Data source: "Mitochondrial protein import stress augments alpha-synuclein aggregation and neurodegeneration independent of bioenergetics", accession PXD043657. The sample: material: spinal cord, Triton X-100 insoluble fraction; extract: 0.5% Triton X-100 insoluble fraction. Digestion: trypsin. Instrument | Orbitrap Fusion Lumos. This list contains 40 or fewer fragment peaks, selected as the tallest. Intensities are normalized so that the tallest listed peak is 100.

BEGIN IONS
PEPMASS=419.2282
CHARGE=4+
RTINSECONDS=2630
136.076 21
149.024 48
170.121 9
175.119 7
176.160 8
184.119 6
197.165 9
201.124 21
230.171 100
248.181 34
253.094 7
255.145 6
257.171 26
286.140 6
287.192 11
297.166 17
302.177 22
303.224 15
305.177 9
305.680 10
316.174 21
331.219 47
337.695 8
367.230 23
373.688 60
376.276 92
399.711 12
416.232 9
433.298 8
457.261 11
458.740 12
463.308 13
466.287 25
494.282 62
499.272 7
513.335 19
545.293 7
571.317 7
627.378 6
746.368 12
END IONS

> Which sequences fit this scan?
* [TMT6plex]-TYHDIGMNHK[TMT6plex] | confident, 99%

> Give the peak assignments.
376.276: y1; 513.335: y2; 257.171: y2^2; 627.378: y3; 331.219: b1; 494.282: b2; 316.174: b3^2; 746.368: b4; 373.688: b4^2; 458.740: b6^2; 305.680: y3-17^2; 399.711: y5-17^2; 303.224: a1; 466.287: a2; 253.094: internal HD; 286.140: internal DIG; 136.076: imm(Y); 230.171: whole tag

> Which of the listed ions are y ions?
y1, y2 and y3.

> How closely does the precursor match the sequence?
Theory gives m/z 419.2263; the error is then +4.5 ppm.

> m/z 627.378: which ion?
The peak at m/z 627.378 is y3: the last 3 residues (NHK), charge 1+.